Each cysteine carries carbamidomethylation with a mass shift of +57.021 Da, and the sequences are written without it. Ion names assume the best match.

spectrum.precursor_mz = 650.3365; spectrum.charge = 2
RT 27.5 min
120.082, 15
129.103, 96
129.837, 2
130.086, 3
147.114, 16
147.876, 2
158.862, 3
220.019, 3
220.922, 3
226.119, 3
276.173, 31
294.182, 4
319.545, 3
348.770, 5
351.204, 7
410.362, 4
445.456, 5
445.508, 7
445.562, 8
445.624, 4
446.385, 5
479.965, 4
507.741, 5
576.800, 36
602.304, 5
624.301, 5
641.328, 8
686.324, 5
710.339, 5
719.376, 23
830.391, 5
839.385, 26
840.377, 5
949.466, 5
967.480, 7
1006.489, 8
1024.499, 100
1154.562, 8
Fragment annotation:
y1 +K	147.11
y2 +F	294.18
y3 +G	351.20
y6 +ETE	710.34
y7 +E	839.39
y8 +K	967.48
y9 +G	1024.50
y10^2 +K	576.80
b2 +FK	276.17
b6	719.38
b8 +TE	949.47
b9 +G	1006.49
y1-18	129.10
y1-17	130.09
prec-18^2	641.33
immonium F	120.08
Peptide: FKGKEETEGFK [0.99]
Mods: none; Precursor mass error: +6.0 ppm; Share of listed intensity explained: 80%; Bonds covered: 9 of 10; Protein's organism: Homo sapiens; Order not shown by the fragments: T7-E8

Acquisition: Sample from Homo sapiens. The digesting enzyme was trypsin. MS2 fragmentation method: HCD.